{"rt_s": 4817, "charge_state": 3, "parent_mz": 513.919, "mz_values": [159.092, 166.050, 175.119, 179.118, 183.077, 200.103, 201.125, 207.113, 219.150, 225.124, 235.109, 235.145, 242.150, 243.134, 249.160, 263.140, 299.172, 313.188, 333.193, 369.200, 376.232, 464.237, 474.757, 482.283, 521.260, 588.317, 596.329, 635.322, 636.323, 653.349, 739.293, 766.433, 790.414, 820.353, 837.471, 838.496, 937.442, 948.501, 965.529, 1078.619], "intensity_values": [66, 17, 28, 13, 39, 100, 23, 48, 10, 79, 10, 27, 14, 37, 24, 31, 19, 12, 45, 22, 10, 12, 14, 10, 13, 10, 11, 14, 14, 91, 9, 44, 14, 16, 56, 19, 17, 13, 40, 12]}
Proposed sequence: [Acetyl]-EVDINHGDSVVWK (tentative)
Peak identities:
159.092 immonium W
243.134 a2
333.193 y2
464.237 y8++
521.260 y9++
635.322 y11++
790.414 y7

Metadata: Sample from Bombyx mori. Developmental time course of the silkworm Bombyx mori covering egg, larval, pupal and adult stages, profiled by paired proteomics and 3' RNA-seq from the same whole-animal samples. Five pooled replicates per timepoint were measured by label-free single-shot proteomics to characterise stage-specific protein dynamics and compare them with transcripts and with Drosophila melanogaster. Sample conditions: material: whole animal; time: egg, freshly laid (white); stage: egg. Enzyme used for proteolysis: trypsin. Note that the data were acquired on Orbitrap Exploris 480 with HCD fragmentation.